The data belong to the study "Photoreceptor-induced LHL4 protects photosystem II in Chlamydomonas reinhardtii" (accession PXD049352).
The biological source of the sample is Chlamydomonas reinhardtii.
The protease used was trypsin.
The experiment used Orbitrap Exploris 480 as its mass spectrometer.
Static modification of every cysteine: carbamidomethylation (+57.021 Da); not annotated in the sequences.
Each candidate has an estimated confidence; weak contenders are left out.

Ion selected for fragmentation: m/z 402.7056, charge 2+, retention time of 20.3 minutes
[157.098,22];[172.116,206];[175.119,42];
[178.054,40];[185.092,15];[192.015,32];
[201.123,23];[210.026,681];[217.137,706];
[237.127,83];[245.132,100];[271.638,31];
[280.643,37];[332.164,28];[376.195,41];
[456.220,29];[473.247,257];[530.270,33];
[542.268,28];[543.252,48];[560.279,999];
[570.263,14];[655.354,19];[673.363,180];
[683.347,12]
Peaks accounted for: 175.119: y1+ +R; 376.195: y3+ +SN; 473.247: y4+ +P; 237.127: y4++; 560.279: y5+ +S; 280.643: y5++; 673.363: y6+ +I; 245.132: b2+ +MI; 332.164: b3+ +S; 456.220: y4-NH3+; 542.268: y5-H2O+; 543.252: y5-NH3+; 271.638: y5-H2O++; 655.354: y6-H2O+; 217.137: a2+; 157.098: internal SP-CO; 185.092: internal SP; 201.123: internal IS
Sequences that fit:
1) MISPSNR (99%)
Modified residues: none
Molecular formula: C32H57N11O11S
Precursor error: +0.8 ppm
Stretches of unproven order: S5-N6